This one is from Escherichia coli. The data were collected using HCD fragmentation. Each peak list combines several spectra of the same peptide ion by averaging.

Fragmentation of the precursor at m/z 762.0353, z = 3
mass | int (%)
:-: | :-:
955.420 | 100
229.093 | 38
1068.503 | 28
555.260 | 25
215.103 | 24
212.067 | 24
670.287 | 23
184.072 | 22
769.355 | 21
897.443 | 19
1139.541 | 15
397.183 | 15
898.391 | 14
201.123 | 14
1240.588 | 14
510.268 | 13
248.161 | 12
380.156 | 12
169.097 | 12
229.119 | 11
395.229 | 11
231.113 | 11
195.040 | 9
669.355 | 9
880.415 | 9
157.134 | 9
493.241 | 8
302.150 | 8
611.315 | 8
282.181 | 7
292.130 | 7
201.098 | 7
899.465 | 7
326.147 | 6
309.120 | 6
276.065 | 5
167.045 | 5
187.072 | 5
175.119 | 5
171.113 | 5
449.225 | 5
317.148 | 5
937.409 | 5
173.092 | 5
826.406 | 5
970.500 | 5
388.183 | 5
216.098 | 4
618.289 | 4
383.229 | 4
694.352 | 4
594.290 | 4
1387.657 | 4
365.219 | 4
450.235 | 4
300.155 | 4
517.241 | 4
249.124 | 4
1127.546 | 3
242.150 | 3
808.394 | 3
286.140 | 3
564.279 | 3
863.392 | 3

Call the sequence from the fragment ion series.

The precursor at m/z 762.0353 with charge 3+ has a neutral mass of 2283.084 Da.

y ions: C-terminus first, starting mass water plus a proton (19.018):
y2 248.161: +229.143 = a gap (could be K + T, in either order)
y3 395.229: +147.068 = F
y? 555.260: +160.031 = a gap (could be C + G, in either order)
y? 670.287: +115.027 = D
y? 769.355: +99.068 = V
y? 898.391: +129.036 = E
y? 955.420: +57.029 = G
y? 1068.503: +113.083 = L/I
y? 1139.541: +71.038 = A
y? 1240.588: +101.047 = T
y? 1387.657: +147.069 = F
From the end of the y ladder to the whole peptide (MH+): 896.43 = an unresolved gap

With a proton (1.007) as the starting point, the b ladder from the N-terminus reads:
b2 229.093: +228.086 = a gap (could be M + P, or N + N, in either order)
b3 326.147: +97.054 = P
b4 397.183: +71.036 = A
b5 510.268: +113.085 = L/I
b6 611.315: +101.047 = T
b8 826.406: +215.091 = a gap (could be N + T, or Q + S, in either order)
b9 897.443: +71.037 = A

What the steps support is [gap 228.086]PALT[gap 215.091]AFTALGEVD[gap 160.031]F[gap 229.143]; they leave the rest open. Mass does not tell L from I, so L stands for either.

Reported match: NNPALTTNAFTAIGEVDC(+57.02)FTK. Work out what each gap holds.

228.086 = NN (calculated 228.086)
215.091 = TN (calculated 215.091)
160.031 = C(+57.02) (calculated 160.031)
229.143 = TK (calculated 229.143)
The peptide's calculated mass is 2283.084 Da.

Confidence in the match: 99%
Marked peaks:
int. PA: 169.097
int. IG: 171.113
int. TA: 173.092
int. GE: 187.072
a2+: 201.098
int. EV-CO: 201.123
b2-NH3+: 212.067
int. VD: 215.103
int. TN: 216.098
b2+: 229.093
int. EV: 229.119
int. FT-H2O: 231.113
int. AIG: 242.150
y2+: 248.161
int. FT: 249.124
int. DC(+57.02): 276.065
int. PAL: 282.181
int. GEV: 286.140
int. IGE: 300.155
b3-NH3+: 309.120
int. TTN: 317.148
b3+: 326.147
b4-NH3+: 380.156
int. PALT: 383.229
int. TTNA: 388.183
y3+: 395.229
b4+: 397.183
b5-NH3+: 493.241
b5+: 510.268
y4+: 555.260
b6-NH3+: 594.290
b6+: 611.315
y5+: 670.287
y6+: 769.355
b8-H2O+: 808.394
b8+: 826.406
b9-NH3+: 880.415
b9+: 897.443
y7+: 898.391
y8-H2O+: 937.409
y8+: 955.420
y9+: 1068.503
b11-H2O+: 1127.546
y10+: 1139.541
y11+: 1240.588
y12+: 1387.657